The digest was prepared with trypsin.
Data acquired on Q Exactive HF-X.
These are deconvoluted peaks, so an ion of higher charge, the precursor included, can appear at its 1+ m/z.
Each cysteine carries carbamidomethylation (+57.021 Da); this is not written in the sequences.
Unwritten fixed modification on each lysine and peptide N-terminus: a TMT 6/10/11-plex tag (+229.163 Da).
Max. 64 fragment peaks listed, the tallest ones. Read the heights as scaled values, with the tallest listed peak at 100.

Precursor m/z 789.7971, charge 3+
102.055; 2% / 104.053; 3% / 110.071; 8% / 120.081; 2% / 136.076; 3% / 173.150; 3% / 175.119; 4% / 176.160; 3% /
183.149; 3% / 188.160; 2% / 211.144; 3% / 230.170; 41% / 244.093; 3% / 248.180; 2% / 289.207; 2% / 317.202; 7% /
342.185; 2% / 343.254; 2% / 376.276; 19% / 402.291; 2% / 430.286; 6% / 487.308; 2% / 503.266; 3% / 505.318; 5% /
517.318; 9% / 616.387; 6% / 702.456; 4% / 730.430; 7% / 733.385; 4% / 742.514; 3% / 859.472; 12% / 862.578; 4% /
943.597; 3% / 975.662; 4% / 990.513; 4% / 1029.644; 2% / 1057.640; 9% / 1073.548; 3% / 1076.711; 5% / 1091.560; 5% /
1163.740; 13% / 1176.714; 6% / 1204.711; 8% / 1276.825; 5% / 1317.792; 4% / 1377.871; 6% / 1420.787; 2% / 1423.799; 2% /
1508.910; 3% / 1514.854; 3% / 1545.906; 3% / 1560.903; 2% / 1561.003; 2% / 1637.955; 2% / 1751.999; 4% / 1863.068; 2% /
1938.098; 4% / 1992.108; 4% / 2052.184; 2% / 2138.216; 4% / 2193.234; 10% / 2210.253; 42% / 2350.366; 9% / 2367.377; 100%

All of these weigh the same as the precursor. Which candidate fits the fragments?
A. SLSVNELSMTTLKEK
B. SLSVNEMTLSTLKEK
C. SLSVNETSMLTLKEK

Option: B; peptide: SLSVNEMTLSTLKEK. Matching the b and y ions to the spectrum gives 17 for A, 22 for B and 17 for C.

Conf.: 0.99
Explained peaks:
m/z 376.276: y1
m/z 505.318: y2
m/z 862.578: y3
m/z 975.662: y4
m/z 1076.711: y5
m/z 1163.740: y6
m/z 1276.825: y7
m/z 1377.871: y8
m/z 1508.910: y9
m/z 1637.955: y10
m/z 1751.999: y11
m/z 1938.098: y13
m/z 317.202: b1
m/z 430.286: b2
m/z 517.318: b3
m/z 616.387: b4
m/z 730.430: b5
m/z 859.472: b6
m/z 990.513: b7
m/z 1091.560: b8
m/z 1863.068: b13
m/z 1992.108: b14
m/z 487.308: y2-H2O
m/z 1073.548: b8-H2O
m/z 289.207: a1
m/z 402.291: a2
m/z 2367.377: precursor
m/z 102.055: imm(E)
m/z 104.053: imm(M)
m/z 230.170: whole tag